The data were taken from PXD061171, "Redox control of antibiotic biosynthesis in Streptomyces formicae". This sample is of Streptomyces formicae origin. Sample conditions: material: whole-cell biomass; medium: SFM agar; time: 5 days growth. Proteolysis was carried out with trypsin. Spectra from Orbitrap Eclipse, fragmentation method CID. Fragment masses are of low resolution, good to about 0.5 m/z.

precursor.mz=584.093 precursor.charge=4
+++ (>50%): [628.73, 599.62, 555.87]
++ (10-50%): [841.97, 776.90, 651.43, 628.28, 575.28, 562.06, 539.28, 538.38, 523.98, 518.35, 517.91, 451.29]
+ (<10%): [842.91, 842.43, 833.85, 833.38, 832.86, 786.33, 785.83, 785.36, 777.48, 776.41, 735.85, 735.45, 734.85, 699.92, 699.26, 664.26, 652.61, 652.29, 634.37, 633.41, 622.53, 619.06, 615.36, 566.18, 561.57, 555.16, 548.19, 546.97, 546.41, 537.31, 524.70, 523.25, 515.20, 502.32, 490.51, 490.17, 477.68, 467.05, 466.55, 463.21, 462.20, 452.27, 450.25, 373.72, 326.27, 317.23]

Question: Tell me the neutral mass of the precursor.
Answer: The expression (m/z − 1.00728) × 4 evaluates to 2332.343 Da.

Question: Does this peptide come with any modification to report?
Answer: Yes, the peptide is modified: a TMTpro tag on the N-terminus and a TMTpro tag on K17.

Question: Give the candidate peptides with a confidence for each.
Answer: (+304.21)-VGGAIHDPQFAATLLSK(+304.21)
Probability: 0.99

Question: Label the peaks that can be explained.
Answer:
y2+: 538.38
y1+: 451.29
y3+: 651.43
b3+: 518.35
y2+ 13C: 539.28
b14++: 841.97
b13-H2O++: 776.41
b13++: 785.83
y1+ 13C: 452.27
b12++: 734.85
y3+ 13C: 652.29

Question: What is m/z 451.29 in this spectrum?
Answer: m/z 451.29 is y1+: the last residue (K), charge 1+.

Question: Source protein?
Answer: ABC transport protein BldKB (KY5_5222c, A0A291QEL2), residues 573 to 589.

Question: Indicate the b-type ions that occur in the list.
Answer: b3, b12, b13 and b14.

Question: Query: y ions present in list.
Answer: y1, y2 and y3.